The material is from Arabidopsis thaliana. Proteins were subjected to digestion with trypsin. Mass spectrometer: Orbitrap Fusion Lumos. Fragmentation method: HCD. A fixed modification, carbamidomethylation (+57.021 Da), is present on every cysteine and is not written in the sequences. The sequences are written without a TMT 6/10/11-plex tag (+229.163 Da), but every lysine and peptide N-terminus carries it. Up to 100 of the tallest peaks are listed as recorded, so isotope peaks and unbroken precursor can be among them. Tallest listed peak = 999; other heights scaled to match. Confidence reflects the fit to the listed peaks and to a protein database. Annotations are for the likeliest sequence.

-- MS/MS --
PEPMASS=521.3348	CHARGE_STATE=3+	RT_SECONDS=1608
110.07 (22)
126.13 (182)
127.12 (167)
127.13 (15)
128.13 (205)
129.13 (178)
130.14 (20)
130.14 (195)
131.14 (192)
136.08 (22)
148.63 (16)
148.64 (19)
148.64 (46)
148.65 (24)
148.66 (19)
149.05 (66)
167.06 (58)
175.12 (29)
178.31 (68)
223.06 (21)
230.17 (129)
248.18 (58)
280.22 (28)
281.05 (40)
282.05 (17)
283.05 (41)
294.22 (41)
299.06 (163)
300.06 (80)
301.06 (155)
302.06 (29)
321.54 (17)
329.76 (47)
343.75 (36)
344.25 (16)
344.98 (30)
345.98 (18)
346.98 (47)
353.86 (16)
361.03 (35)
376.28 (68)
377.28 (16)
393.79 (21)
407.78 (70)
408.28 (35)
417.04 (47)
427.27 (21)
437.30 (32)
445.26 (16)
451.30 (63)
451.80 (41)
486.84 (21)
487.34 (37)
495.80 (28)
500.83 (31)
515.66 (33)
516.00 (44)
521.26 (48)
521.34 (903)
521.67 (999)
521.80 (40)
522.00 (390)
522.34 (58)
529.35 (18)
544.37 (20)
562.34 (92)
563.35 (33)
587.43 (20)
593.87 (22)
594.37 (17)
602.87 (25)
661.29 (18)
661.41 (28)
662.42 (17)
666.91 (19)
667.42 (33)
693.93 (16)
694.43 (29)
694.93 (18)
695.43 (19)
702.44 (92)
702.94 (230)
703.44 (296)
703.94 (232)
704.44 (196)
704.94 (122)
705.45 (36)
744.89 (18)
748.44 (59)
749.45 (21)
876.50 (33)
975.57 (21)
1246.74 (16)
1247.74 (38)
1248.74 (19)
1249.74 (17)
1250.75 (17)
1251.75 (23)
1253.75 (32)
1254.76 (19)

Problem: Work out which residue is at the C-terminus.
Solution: Lysine, symbol K.

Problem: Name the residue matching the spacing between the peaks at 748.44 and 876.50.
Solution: gap=128.06; residue=glutamine (Q); residue mass=128.06

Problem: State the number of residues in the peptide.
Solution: A total of 8 residues.

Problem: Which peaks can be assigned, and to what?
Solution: 376.28 -> y1; 562.34 -> y3; 661.41 -> y4; 748.44 -> y5; 876.50 -> y6; 975.57 -> y7; 587.43 -> b1; 294.22 -> b1(2+); 343.75 -> b2(2+); 407.78 -> b3(2+); 451.30 -> b4(2+); 500.83 -> b5(2+); 529.35 -> b6(2+); 593.87 -> b7(2+); 515.66 -> parent-NH3(3+); 521.34 -> parent(3+); 230.17 -> intact tag; 126.13 -> tag reporter; 127.12 -> tag reporter; 127.13 -> tag reporter; 128.13 -> tag reporter; 129.13 -> tag reporter; 130.14 -> tag reporter; 130.14 -> tag reporter; 131.14 -> tag reporter; 344.25 -> b2(2+) 13C; 377.28 -> y1 13C; 408.28 -> b3(2+) 13C; 451.80 -> b4(2+) 13C; 516.00 -> parent-NH3(3+) 13C; 521.67 -> parent(3+) 13C; 522.00 -> parent(3+) 13C2; 522.34 -> parent(3+) 13C3; 563.35 -> y3 13C; 594.37 -> b7(2+) 13C; 662.42 -> y4 13C; 749.45 -> y5 13C

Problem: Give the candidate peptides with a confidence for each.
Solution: KVQSVGEK
Conf.: 0.99

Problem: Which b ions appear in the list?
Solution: b1, b2, b3, b4, b5, b6 and b7.

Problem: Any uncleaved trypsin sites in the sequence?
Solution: It contains 1, located after K1.

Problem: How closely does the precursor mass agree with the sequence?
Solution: Using the theoretical m/z of 521.3342, one obtains an error of +1.1 ppm.